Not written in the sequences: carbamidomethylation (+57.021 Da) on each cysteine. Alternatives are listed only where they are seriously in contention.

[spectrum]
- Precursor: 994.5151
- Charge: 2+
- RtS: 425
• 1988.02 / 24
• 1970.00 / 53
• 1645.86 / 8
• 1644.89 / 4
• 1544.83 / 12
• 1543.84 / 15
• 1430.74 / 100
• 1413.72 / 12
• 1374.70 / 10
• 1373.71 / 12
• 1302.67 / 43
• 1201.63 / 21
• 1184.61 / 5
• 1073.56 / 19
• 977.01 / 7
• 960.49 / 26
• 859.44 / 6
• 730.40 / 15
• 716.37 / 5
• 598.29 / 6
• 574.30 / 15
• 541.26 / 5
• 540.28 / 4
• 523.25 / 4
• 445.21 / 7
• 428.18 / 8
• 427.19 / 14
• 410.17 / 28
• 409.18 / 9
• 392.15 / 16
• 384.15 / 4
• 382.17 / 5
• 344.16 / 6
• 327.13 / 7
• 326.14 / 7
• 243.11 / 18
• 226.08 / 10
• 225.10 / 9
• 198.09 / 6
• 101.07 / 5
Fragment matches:
y13 1430.74
y11 1302.67
y8 960.49
precursor 1988.02
y10 1201.63
y9 1073.56
b2 243.11
y14 1543.84
y5 574.30
y6 730.40
b4-H2O 427.19
y13-NH3 1413.72
y12 1373.71
b2-NH3 226.08
b2-H2O 225.10
b4-NH3 428.18
b3-NH3 327.13
b3-H2O 326.14
b4 445.21
b6-NH3 598.29
b3 344.16
y7 859.44
y10-NH3 1184.61
b5-NH3 541.26
a1 101.07
y15 1644.89
b5-H2O 540.28
Suggested sequence: QNTTLGATQLTERPACVK
Probability: 99%
Chemical formula: C82H142N26O29S
Calculated monoisotopic mass: 1987.0157 Da
Backbone bonds with an ion: 12 of 17
Precursor neutral mass: 1987.016 Da
Residues the ladder does not order: Q1-N2, P14-K18

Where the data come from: Proteolysis was carried out with trypsin. Instrument of acquisition: Orbitrap Fusion Lumos.